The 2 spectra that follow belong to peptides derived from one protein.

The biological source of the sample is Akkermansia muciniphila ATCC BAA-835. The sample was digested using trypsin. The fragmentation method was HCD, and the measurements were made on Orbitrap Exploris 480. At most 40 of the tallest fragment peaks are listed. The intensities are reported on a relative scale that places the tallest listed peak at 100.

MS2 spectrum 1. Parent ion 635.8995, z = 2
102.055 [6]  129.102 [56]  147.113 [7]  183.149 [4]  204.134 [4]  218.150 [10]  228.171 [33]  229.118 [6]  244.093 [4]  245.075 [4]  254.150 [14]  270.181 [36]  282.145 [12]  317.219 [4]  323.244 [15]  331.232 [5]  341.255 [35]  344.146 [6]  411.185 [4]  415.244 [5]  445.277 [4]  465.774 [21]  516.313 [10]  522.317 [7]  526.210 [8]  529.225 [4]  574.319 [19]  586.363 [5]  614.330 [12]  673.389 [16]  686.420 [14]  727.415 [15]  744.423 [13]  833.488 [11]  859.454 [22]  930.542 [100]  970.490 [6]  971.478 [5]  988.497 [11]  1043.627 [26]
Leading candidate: VKLPFGIAQIGK, very strong
Peak identities: 930.542: y9; 129.102: y1-H2O; 341.255: b3; 228.171: b2; 1043.627: y10; 465.774: y9++; 323.244: b3-H2O; 686.420: y7; 614.330: int. PFGIAQ; 833.488: y8; 516.313: y5; 522.317: y10++; 147.113: y1; 586.363: y11++; 445.277: y4; 204.134: y2; 317.219: y3

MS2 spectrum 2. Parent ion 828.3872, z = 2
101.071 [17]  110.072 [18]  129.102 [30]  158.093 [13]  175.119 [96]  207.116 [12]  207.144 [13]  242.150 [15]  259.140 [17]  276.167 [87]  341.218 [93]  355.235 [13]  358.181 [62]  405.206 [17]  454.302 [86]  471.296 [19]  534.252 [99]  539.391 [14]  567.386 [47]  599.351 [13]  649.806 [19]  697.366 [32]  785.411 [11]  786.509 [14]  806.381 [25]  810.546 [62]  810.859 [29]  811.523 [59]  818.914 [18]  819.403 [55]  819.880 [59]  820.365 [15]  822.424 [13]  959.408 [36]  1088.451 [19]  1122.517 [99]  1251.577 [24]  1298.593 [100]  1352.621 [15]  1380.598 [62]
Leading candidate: GSGRPLEYFDEETR, very strong
Peak identities: 1298.593: y10; 534.252: y4; 1122.517: b10; 175.119: y1; 276.167: y2; 1380.598: b12; 358.181: b4; 819.880: p-NH3++; 959.408: y7; 697.366: b7; 1251.577: b11; 1088.451: y8; 649.806: y10++; 405.206: y3; 259.140: y2-NH3; 158.093: y1-NH3

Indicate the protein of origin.
glycine--tRNA ligase (Amuc_1774, B2UMN6).

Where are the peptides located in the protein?
VKLPFGIAQIGK (243-254), GSGRPLEYFDEETR (359-372).

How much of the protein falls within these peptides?
26 of 525 residues; coverage 5%.